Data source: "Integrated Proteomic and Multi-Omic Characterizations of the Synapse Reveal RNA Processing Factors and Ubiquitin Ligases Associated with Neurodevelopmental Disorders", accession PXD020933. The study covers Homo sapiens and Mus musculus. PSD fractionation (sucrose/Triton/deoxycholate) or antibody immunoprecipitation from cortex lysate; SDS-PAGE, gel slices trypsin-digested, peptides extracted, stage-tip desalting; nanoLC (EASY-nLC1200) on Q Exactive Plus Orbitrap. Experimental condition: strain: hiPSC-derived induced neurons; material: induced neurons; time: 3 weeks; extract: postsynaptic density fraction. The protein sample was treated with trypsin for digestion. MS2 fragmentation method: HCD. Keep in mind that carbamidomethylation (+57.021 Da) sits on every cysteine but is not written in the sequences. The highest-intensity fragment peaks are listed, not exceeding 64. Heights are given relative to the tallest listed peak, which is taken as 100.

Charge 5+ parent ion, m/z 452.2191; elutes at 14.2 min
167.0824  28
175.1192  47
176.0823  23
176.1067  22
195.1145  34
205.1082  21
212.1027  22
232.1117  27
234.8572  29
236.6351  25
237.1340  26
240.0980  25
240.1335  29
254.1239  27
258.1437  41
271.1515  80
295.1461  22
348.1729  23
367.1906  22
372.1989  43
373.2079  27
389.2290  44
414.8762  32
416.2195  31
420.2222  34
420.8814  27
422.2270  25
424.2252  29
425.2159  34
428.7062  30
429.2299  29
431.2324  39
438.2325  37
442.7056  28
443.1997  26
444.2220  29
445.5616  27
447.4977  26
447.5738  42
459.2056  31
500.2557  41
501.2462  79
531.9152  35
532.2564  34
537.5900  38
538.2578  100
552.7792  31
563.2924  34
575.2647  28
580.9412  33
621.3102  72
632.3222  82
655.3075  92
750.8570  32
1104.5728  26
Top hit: NRTQEQCVHNETKNELEK (very high, 99%)
Modifications: only the fixed ones
Calculated monoisotopic mass: 2256.0553 Da
Precursor error: +1.7 ppm
Share of listed intensity explained: 35%
Cleavages seen: 9 of 17
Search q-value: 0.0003
Order not fixed by the main ion series: N1-R2, E5-Q6, N10-E11, T12-K13, N14-K18
Peak assignments: 632.3222 y5; 431.2324 y7^2; 1104.5728 y9; 552.7792 y9^2; 621.3102 y10^2; 447.5738 y11^3; 750.8570 y12^2; 271.1515 b2; 372.1989 b3; 500.2557 b4; 459.2056 b7^2; 258.1437 y2-H2O; 501.2462 y4-NH3; 422.2270 y7-H2O^2; 254.1239 b2-NH3